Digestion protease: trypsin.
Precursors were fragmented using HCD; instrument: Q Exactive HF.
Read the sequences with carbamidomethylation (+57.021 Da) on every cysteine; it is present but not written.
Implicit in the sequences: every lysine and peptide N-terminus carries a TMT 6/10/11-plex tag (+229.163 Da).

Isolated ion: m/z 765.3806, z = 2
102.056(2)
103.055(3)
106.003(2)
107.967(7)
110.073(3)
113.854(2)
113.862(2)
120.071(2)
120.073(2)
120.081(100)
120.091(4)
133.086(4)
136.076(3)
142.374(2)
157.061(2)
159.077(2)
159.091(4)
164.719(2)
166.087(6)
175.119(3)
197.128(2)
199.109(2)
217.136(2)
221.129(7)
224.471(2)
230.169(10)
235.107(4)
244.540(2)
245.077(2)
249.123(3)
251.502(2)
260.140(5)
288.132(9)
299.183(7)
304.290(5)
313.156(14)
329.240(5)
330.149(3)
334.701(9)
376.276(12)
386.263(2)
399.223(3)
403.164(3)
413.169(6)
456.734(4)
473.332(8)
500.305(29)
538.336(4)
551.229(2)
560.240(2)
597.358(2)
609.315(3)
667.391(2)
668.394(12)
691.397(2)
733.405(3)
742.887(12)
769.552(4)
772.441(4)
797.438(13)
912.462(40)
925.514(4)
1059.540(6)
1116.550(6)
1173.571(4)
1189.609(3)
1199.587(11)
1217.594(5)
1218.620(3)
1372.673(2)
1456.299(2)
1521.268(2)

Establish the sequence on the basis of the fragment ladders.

The neutral mass calculated from the precursor m/z 765.3806 and charge 2+ is 1528.747 Da.

The b series is read from the N-terminus and starts from a proton (1.007):
b1 329.240: +328.233 = V with the terminal +229.16
b2 386.263: +57.023 = G
b3 500.305: +114.042 = N
b4 597.358: +97.053 = P
b5 668.394: +71.036 = A
b6 797.438: +129.044 = E
b7 912.462: +115.024 = D
b8 1059.540: +147.078 = F
b9 1116.550: +57.010 = G
b10 1217.594: +101.044 = T
Gap from the last b ion to MH+ - H2O: 294.15 = possibly F + F

The steps fix VGNPAEDFGT(294.15 Da), where a mass stands for residues that they leave open.

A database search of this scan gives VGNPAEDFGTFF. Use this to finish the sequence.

- FF: calculated 294.137, observed 294.15
Whole peptide: calculated 1528.740 Da, measured 1528.747.

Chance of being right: 99%
Fragment ions: 166.087 (y1 +F), 313.156 (y2 +F), 329.240 (b1 +V), 386.263 (b2 +G), 500.305 (b3 +N), 597.358 (b4 +P), 668.394 (b5 +A), 797.438 (b6 +E), 912.462 (b7 +D), 1059.540 (b8 +F), 1116.550 (b9 +G), 1217.594 (b10 +T), 1199.587 (b10-18), 1189.609 (a10), 159.077 (int. GT), 221.129 (int. TF-28), 245.077 (int. ED), 249.123 (int. TF), 413.169 (int. PAED), 560.240 (int. PAEDF), 102.056 (E immonium), 120.081 (F immonium), 230.169 (intact tag)